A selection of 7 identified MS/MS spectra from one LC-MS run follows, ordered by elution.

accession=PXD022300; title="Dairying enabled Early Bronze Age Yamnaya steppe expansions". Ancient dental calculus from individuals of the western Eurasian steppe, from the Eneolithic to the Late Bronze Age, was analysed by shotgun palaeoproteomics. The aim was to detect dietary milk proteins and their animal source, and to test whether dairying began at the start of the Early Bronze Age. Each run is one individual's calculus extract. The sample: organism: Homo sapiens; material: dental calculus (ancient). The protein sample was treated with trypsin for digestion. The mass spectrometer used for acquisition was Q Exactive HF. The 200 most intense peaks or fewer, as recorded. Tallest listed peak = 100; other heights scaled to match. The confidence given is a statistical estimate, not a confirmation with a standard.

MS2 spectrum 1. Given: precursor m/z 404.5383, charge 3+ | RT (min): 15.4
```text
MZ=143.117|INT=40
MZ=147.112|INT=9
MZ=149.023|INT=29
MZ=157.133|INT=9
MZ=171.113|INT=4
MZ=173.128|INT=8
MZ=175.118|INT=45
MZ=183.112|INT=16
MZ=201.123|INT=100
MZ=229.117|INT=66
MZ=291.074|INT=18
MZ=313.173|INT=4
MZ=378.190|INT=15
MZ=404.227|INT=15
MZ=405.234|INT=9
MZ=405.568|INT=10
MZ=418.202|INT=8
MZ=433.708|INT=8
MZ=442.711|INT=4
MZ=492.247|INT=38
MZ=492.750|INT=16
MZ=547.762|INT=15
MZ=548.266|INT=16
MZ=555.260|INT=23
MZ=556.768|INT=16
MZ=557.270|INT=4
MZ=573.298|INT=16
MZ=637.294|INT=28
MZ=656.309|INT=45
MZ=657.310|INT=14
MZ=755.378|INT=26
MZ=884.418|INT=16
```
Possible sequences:
* VEVEVTHERN	very high
Precursor mass error: -0.9 ppm
Assigned peaks: a2 at 201.123, b2 at 229.117, y6^2+ at 378.190, y3 at 418.202, y7-H2O^2+ at 433.708, y7^2+ at 442.711, y8^2+ at 492.247, y8^2+ isotope at 492.750, y9-H2O^2+ at 547.762, y9-H2O^2+ isotope at 548.266, y4 at 555.260, y9^2+ at 556.768, y9^2+ isotope at 557.270, y5 at 656.309, y5 isotope at 657.310, y6 at 755.378, y7 at 884.418

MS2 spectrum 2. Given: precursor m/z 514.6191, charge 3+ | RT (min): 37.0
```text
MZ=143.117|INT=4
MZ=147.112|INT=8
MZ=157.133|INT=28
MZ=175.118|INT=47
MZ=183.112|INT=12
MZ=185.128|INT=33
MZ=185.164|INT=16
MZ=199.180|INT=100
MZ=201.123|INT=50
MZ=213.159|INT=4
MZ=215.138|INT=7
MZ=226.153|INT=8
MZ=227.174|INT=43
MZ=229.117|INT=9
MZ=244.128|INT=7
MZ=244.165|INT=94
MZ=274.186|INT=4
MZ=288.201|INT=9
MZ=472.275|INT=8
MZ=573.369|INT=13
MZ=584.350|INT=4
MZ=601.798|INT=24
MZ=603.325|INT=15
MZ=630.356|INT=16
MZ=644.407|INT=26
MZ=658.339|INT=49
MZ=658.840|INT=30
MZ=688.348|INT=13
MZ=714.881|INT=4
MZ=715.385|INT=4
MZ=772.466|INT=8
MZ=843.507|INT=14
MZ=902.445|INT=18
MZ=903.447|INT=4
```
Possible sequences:
* ILIGDKDVTDVQ[Deamidated]PK	very high
Precursor mass error: +0.4 ppm
Assigned peaks: y1 at 147.112, internal-VT-H2O at 183.112, a2 at 199.180, internal-VT at 201.123, y2-H2O at 226.153, b2 at 227.174, internal-VQ[Deamidated] at 229.117, internal-DK at 244.128, y2 at 244.165, y4 at 472.275, y11^2+ at 601.798, y12^2+ at 658.339, y12^2+ isotope at 658.840, y6 at 688.348, y13^2+ at 714.881, y13^2+ isotope at 715.385, y8 at 902.445, y8 isotope at 903.447

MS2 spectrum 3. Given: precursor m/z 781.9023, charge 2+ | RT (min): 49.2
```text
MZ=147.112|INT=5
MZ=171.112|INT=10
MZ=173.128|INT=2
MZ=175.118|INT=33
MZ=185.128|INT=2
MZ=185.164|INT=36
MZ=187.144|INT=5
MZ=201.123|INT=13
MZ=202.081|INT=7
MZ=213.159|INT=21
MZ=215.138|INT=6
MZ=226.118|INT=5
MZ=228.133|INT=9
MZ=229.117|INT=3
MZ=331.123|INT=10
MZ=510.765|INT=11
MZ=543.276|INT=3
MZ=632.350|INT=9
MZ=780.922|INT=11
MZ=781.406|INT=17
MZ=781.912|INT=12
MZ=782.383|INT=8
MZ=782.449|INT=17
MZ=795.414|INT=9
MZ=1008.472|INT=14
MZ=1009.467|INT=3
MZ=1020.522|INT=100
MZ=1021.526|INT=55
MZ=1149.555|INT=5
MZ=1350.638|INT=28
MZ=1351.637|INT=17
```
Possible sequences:
* LVSNQ[Deamidated]PQYSALWR	high
* LVSN[Deamidated]QPQYSALWR	very low
Positional isomers that this scan does not fully resolve.
Precursor mass error: +0.7 ppm
Assigned peaks for the leading candidate: y1 at 175.118, internal-AL at 185.128, a2 at 185.164, internal-SN at 202.081, b2 at 213.159, internal-PQ at 226.118, internal-SNQ[Deamidated] at 331.123, y8^2+ at 510.765, b5 at 543.276, y5 at 632.350, y6 at 795.414, y8 at 1020.522, y8 isotope at 1021.526, y9 at 1149.555, y11 at 1350.638, y11 isotope at 1351.637

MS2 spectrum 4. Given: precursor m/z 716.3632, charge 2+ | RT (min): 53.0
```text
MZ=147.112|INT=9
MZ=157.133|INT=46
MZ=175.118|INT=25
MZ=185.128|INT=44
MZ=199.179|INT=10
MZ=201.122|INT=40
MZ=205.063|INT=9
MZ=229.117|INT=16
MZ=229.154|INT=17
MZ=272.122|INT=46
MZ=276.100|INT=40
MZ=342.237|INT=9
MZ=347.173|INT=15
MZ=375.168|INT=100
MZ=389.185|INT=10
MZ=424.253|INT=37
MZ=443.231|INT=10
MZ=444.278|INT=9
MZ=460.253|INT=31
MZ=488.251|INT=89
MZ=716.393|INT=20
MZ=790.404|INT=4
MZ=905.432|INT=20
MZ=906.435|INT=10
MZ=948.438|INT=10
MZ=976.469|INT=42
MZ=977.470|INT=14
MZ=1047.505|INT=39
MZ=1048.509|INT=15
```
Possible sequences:
* GVDIAAN[Deamidated]AESWGLK	high
Precursor mass error: +5.4 ppm
Assigned peaks: y1 at 147.112, b3 at 272.122, y7 at 790.404, y8 at 905.432, y8 isotope at 906.435, y9 at 976.469, y9 isotope at 977.470, y10 at 1047.505, y10 isotope at 1048.509

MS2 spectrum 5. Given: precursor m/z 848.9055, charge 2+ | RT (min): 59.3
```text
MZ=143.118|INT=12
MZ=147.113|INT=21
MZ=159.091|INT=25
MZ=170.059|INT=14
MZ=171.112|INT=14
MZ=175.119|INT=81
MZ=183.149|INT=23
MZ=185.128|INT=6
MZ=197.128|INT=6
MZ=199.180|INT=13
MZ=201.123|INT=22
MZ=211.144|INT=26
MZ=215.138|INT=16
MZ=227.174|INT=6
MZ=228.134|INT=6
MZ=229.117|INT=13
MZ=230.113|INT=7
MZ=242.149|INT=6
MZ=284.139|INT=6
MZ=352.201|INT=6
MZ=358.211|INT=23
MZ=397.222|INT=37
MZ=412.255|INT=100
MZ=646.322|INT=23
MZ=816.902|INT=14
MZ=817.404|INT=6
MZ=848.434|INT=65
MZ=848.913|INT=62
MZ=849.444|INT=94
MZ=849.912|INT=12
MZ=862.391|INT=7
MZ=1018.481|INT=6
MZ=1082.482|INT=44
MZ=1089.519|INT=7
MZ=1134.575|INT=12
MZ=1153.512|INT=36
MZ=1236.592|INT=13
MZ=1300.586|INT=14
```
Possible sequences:
* WPLFAGYTN[Deamidated]SM[Oxidation]PPAK	very high
Precursor mass error: -0.1 ppm
Assigned peaks: y1 at 147.113, imm. W at 159.091, internal-PL-CO at 183.149, y2-NH3 at 201.123, internal-PL at 211.144, b2 at 284.139, internal-PLF at 358.211, b3 at 397.222, y4 at 412.255, y6 at 646.322, parent-CH4SO^2+ at 816.902, parent-CH4SO^2+ isotope at 817.404, y8 at 862.391, y10-CH4SO at 1018.481, y10 at 1082.482, y11-CH4SO at 1089.519, y11 at 1153.512, y12-CH4SO at 1236.592, y12 at 1300.586

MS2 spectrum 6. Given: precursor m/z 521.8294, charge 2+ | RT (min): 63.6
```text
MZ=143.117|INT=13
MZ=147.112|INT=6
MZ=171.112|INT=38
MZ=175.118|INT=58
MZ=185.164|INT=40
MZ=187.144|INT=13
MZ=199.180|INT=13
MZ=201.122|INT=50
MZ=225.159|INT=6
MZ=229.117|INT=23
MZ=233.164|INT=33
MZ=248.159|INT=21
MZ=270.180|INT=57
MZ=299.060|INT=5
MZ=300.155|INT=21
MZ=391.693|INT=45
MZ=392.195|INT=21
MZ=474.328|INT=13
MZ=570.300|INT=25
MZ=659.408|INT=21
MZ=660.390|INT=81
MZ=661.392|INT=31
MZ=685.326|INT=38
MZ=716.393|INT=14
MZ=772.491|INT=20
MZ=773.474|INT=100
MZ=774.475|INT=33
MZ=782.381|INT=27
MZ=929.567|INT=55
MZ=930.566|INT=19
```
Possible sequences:
* LGVIAN[Deamidated]LLTK	very high
Precursor mass error: +0.8 ppm
Assigned peaks: a2 at 143.117, y1 at 147.112, b2 at 171.112, internal-N[Deamidated]L-CO at 201.122, internal-N[Deamidated]L at 229.117, y2 at 248.159, b3 at 270.180, internal-IAN[Deamidated] at 300.155, y4 at 474.328, y6 at 660.390, y6 isotope at 661.392, y7 at 773.474, y7 isotope at 774.475, y9 at 929.567, y9 isotope at 930.566

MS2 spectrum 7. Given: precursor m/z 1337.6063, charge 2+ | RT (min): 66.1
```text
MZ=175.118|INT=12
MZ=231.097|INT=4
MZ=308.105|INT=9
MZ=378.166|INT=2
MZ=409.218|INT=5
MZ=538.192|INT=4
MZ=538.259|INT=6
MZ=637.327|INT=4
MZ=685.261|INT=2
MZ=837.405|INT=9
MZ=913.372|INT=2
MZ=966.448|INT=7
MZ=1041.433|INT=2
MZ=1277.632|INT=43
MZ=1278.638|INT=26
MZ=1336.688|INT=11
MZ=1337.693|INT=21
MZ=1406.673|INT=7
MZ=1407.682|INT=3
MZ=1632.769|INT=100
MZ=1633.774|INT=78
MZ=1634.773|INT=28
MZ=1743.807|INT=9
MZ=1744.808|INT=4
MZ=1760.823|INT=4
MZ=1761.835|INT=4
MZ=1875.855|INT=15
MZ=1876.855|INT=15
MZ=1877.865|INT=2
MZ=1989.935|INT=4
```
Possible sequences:
* TEFC[Carbamidomethyl]FLDQPEEPTIEAQ[Deamidated]VEAYR at M+1	high
Assigned peaks: y1 at 175.118, b2 at 231.097, internal-FC[Carbamidomethyl] at 308.105, b3 at 378.166, y3 at 409.218, b4 at 538.192, y4 at 538.259, y5 at 637.327, b5 at 685.261, y7 at 837.405, b7 at 913.372, y8 at 966.448, b8 at 1041.433, y11 at 1277.632, y11 isotope at 1278.638, y12 at 1406.673, y12 isotope at 1407.682, y14 at 1632.769, y14 isotope at 1633.774, y14 2nd isotope at 1634.773, y15-NH3 at 1743.807, y15-NH3 isotope at 1744.808, y15 at 1760.823, y15 isotope at 1761.835, y16 at 1875.855, y16 isotope at 1876.855, y16 2nd isotope at 1877.865